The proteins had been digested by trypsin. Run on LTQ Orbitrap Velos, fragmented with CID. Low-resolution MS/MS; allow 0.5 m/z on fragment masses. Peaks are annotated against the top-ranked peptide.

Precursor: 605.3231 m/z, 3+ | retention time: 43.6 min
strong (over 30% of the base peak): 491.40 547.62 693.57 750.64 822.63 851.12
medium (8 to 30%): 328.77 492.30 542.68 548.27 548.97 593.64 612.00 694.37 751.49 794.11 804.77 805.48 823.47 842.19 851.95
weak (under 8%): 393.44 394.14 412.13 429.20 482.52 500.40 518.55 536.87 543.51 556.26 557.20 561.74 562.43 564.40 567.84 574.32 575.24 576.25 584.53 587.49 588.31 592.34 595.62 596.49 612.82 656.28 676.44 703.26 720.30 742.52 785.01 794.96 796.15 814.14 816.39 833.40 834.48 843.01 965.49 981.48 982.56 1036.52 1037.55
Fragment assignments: y4 557.20 | y5 +V 656.28 | y5++ 328.77 | y8 +PVE 981.48 | y8++ 491.40 | y9++ +I 547.62 | y10++ +Q 612.00 | y11++ +Y 693.57 | y12++ +N 750.64 | y13++ +S 794.11 | y14++ +G 822.63 | y14+++ 548.97 | y15++ +G 851.12 | b5 429.20 | b6 +Y 592.34 | b7 +Q 720.30 | b8 +I 833.40 | y15-H2O++ 842.19 | b6-NH3 575.24 | b7-NH3 703.26 | b6-NH3 M+1 576.25 | b8 M+1 834.48
ID: IGGSNYQIPVEVRPER (99%)
Modifications: none
Elemental formula: C79H128N24O25
Precursor mass error: -0.4 ppm
Bond coverage: 10 of 15
Neutral mass: 1812.947 Da
Order taken from the database: P9-E11, R13-R16